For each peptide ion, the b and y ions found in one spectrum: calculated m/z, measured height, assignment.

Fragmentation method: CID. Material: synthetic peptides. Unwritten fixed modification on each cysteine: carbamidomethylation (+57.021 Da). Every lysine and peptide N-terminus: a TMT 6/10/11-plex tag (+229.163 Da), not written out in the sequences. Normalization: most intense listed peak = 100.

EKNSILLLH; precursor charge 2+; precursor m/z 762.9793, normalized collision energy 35
269.161 [3] y2
359.213 [1] b1
382.245 [2] y3
459.276 [2] b4^2
495.329 [2] y4
515.818 [7] b5^2
572.361 [34] b6^2
628.903 [100] b7^2
685.445 [92] b8^2
695.445 [4] y6
716.471 [2] b2
1030.630 [4] b5
1143.714 [6] b6
1256.798 [10] b7
1369.882 [17] b8

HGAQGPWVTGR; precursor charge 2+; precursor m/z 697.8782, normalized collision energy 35
232.140 [2] y2
333.188 [7] y3
340.688 [3] b5^2
367.229 [28] b1
389.214 [9] b6^2
424.251 [12] b2
432.257 [4] y4
482.254 [17] b7^2
495.288 [19] b3
531.788 [13] b8^2
582.312 [6] b9^2
610.822 [5] b10^2
618.336 [4] y5
623.346 [33] b4
680.368 [35] b5
715.389 [11] y6
772.410 [32] y7
777.421 [3] b6
900.469 [19] y8
963.500 [13] b7
971.506 [18] y9
1028.527 [100] y10
1062.568 [19] b8
1163.616 [3] b9
1220.637 [14] b10

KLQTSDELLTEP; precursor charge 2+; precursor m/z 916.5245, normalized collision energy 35
587.428 [5] b1
630.864 [22] b7^2
687.406 [48] b8^2
700.512 [2] b2
743.948 [67] b9^2
794.472 [32] b10^2
828.571 [5] b3
858.993 [100] b11^2
1131.677 [8] b6
1132.537 [5] y10
1260.720 [5] b7
1373.804 [8] b8
1486.888 [8] b9

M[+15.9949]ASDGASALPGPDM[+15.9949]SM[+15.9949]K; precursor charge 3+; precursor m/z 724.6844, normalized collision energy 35
376.276 [3] y1
377.206 [1] b1
485.233 [3] y6^2
562.270 [100] y8^2
610.343 [2] y3
618.812 [8] y9^2
650.302 [3] b4
654.331 [2] y10^2
697.846 [9] y11^2
707.323 [6] b5
757.379 [1] y4
778.360 [3] b6
865.392 [1] b7
872.406 [2] y5
936.429 [13] b8
969.458 [4] y6
1026.480 [2] y7
1049.513 [32] b9
1123.532 [31] y8
1203.588 [1] b11

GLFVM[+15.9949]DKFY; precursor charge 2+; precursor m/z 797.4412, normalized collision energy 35
287.192 [5] b1
329.150 [1] y2
400.276 [15] b2
401.221 [3] y4^2
547.344 [21] b3
633.370 [19] b7^2
646.413 [17] b4
686.407 [100] y3
706.904 [35] b8^2
801.434 [4] y4
908.475 [48] b6
948.470 [8] y5
1047.538 [7] y6
1194.607 [9] y7
1307.691 [2] y8

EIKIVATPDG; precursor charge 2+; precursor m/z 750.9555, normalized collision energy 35
288.119 [10] y3
359.213 [4] b1
389.167 [3] y4
472.297 [10] b2
515.311 [1] y8^2
521.357 [43] b5^2
556.876 [30] b6^2
571.853 [3] y9^2
607.400 [64] b7^2
655.926 [2] b8^2
672.356 [2] y7
713.440 [100] b9^2
829.555 [4] b3
942.639 [4] b4
1029.614 [2] y8
1041.707 [7] b5
1112.744 [8] b6
1142.698 [2] y9
1213.792 [12] b7